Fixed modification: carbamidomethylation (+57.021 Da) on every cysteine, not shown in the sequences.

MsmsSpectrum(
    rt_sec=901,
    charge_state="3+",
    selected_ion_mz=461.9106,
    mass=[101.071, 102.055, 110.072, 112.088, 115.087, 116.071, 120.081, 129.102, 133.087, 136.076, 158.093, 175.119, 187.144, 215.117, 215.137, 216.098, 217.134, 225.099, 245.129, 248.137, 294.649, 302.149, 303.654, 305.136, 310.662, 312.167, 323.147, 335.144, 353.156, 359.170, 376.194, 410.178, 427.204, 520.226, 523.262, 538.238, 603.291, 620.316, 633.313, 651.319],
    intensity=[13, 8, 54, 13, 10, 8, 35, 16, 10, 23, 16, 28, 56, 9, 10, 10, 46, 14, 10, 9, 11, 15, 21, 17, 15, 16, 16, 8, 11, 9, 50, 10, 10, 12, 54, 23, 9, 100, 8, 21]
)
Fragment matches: y1 +R (175.119); y4 +GSG (376.194); y5 +F (523.262); y6 +P (620.316); y6^2 (310.662); b3 +GQH (323.147); b4 +S (410.178); b5 +Q (538.238); b6 +L (651.319); y2-NH3 (215.117); y3-NH3 (302.149); y4-NH3 (359.170); y6-NH3 (603.291); b3-H2O (305.136); b5-H2O (520.226); b6-H2O (633.313); a2 (158.093); internal SQ (216.098); internal PF-CO (217.134); internal HS (225.099); internal PF (245.129); internal QHS-H2O (335.144); internal QHS (353.156); imm Q (101.071); imm H (110.072); imm R-NH3 (112.088); imm F (120.081)
Ranked matches:
* GQHSQLLPFGSGR [favoured]
Neutral mass: 1382.710 Da

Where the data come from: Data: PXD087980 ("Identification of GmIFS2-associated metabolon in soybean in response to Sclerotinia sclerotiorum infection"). Organism(s): Glycine max. Sample conditions: strain: Williams 82; material: stem; genotype: GmIFS2-YFP transgenic; treatment: Sclerotinia sclerotiorum infection; extract: anti-GFP co-immunoprecipitation. The peptides result from digestion with trypsin. Instrument for these spectra: Q Exactive.